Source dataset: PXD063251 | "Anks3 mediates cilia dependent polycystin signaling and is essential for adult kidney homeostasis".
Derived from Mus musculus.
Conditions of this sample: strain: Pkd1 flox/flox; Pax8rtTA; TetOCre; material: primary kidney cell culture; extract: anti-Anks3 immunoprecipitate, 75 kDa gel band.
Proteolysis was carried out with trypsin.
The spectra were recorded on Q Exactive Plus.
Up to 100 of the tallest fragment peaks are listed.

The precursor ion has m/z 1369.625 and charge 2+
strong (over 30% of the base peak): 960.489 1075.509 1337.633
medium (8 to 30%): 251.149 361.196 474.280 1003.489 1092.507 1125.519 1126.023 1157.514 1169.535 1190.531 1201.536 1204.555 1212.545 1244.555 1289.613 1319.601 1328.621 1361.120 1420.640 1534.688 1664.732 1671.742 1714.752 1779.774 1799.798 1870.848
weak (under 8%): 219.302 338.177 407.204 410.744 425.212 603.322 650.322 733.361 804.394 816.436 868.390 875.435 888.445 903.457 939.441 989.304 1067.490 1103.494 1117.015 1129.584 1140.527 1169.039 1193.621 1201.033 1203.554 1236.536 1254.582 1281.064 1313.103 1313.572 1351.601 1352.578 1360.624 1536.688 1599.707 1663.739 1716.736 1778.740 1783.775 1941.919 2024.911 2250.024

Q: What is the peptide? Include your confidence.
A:
1) LHSSPQM(+15.99)AAQHNMVDDGSGGVEIWR	high, 99%

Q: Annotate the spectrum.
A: 960.489: y9; 1075.509: y10; 1671.742: y15; 1361.120: parent-NH3^2; 1126.023: y21-CH4SO^2 iso1; 1190.531: y11; 1212.545: y23-CH4SO^2; 1244.555: y23^2; 1157.514: y21^2; 474.280: y3; 1534.688: y14; 1714.752: b16-CH4SO; 1125.519: y21-CH4SO^2; 1289.613: y12; 1799.798: y16; 1420.640: y13; 251.149: b2; 1870.848: y17; 1169.535: y22-CH4SO^2 iso1; 1201.536: y22^2 iso1; 1003.489: b10-CH4SO; 361.196: y2; 1664.732: b15 iso1; 1204.555: b11; 1360.624: parent-H2O^2; 1067.490: b10; 2024.911: y19-CH4SO; 1201.033: y22^2; 603.322: y4; 1941.919: y18; 407.204: b4-H2O; 1778.740: b16; 875.435: b9-CH4SO; 1169.039: y22-CH4SO^2; 2250.024: y21-CH4SO; 1663.739: b15; 733.361: b7-CH4SO; 816.436: y7; 425.212: b4; 939.441: b9; 868.390: b8; 1313.103: y24^2; 650.322: b6; 903.457: y8; 804.394: b8-CH4SO; 338.177: b3

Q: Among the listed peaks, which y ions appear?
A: y2, y3, y4, y7, y8, y9, y10, y11, y12, y13, y14, y15, y16, y17, y18, y21, y22, y23 and y24.

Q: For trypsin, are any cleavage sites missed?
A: None.

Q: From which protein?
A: Scinderin (Scin, Q60604), residues 378 to 402.

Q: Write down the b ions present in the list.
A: b2, b3, b4, b6, b8, b9, b10, b11, b15 and b16.